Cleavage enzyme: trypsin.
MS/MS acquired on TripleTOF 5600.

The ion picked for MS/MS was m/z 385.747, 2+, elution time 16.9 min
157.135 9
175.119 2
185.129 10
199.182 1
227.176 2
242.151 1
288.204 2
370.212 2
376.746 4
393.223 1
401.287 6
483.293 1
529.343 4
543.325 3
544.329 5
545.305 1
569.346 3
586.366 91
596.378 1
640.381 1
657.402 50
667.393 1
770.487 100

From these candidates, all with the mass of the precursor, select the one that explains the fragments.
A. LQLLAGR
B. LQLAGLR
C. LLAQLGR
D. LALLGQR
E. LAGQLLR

Chosen: E (LAGQLLR). Matched b and y fragment ions: 5 for A, 7 for B, 5 for C, 5 for D and 11 for E.

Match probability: 0.99
Explained peaks:
mz,ion
770.49,prec
586.37,y5
657.40,y6
185.13,b2
157.14,a2
401.29,y3
376.75,prec-H2O^2
529.34,y4
569.35,y5-NH3
288.20,y2
175.12,y1
370.21,b4
227.18,internal LL
483.29,b5
199.18,internal LL-CO
242.15,b3
640.38,y6-NH3
596.38,b6